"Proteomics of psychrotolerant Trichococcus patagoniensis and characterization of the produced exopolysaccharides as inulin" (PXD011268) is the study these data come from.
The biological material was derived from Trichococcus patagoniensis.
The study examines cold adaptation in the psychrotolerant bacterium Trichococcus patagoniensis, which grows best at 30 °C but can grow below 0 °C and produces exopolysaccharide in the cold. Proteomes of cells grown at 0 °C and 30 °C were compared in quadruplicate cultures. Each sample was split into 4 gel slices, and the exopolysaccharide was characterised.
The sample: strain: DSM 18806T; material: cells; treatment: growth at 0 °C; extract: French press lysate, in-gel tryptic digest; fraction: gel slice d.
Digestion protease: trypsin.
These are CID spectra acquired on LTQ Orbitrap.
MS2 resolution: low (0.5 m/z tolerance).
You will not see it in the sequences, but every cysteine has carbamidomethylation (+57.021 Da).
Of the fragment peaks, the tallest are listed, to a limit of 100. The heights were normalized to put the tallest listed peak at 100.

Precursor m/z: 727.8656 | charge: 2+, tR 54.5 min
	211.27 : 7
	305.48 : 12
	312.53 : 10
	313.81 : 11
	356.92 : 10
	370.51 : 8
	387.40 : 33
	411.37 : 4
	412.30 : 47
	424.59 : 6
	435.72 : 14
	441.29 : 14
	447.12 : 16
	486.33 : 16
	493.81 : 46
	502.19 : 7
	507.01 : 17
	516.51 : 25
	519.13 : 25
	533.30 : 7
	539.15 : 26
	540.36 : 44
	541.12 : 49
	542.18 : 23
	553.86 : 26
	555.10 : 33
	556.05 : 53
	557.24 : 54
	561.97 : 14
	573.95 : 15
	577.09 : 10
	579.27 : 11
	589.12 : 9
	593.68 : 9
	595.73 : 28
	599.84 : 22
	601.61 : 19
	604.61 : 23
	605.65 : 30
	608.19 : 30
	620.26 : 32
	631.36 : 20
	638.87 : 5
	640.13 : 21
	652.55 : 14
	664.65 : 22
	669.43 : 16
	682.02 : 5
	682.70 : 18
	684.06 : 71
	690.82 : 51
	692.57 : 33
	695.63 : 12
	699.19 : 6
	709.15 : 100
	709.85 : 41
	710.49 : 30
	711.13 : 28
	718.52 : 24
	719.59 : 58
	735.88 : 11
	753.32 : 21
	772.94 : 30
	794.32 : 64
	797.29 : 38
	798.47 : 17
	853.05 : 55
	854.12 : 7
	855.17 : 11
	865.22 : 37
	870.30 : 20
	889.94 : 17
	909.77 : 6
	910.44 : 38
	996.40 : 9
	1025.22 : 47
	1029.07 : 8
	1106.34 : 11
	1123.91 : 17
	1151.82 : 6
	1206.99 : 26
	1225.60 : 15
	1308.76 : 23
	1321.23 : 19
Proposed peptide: NDTVDILQDFFK
Chance of being right: 0.99
PTMs: none
Formula: C66H99N15O22
Monoisotopic mass: 1453.7089 Da
Error: +5.3 ppm
Share of listed intensity explained: 23%
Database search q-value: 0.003
From protein: 5-bromo-4-chloroindolyl phosphate hydrolysis protein (C8U37_101132, A0A2T5IR59)
Taxon: Trichococcus patagoniensis
Neutral mass: 1453.717 Da
Stretches of unproven order: N1-D2, T3-V4, F10-K12
Labelled peaks:
mz,ion
313.81,b_3-NH3
441.29,y_3
539.15,y_4-NH3
556.05,y_4
640.13,b_6-H2O
684.06,y_5
718.52,precursor-H2O^2
719.59,precursor-NH3^2
753.32,b_7-H2O
797.29,y_6
798.47,y_6 isotope
910.44,y_7
996.40,b_9-H2O
1025.22,y_8
1106.34,y_9-H2O
1225.60,y_10